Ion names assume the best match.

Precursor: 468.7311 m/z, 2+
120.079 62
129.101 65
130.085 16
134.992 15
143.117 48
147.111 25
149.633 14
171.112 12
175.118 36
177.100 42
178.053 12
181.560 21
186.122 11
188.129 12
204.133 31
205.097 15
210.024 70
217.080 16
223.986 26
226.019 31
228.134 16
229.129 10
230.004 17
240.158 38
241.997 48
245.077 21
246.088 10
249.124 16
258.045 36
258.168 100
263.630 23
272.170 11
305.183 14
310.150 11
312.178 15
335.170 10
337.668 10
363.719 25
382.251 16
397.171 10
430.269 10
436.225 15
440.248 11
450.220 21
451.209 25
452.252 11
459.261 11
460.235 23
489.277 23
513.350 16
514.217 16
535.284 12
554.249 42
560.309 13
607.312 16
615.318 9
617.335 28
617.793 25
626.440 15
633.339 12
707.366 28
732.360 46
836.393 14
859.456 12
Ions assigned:
  175.118 y1
  489.277 y5
  560.309 y6
  617.335 y7
  732.360 y8
  205.097 b2
  229.129 y2-NH3
  177.100 a2
  120.079 Imm-F
Sequence: GFDGATAAAR
Match confidence: fairly high
Mass error: +1.7 ppm
Share of listed intensity explained: 18%
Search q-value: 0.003
Protein match: Protein phosphatase 3 catalytic subunit alpha (PPP3CA, Q08209)
Precursor neutral mass: 935.448 Da
Specificity: one end was not made by the enzyme

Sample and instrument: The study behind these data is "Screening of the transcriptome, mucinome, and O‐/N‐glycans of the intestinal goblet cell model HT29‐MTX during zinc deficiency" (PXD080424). Organism: Homo sapiens. The proteins underwent trypsin digestion. Spectra from Orbitrap Eclipse, fragmentation method HCD.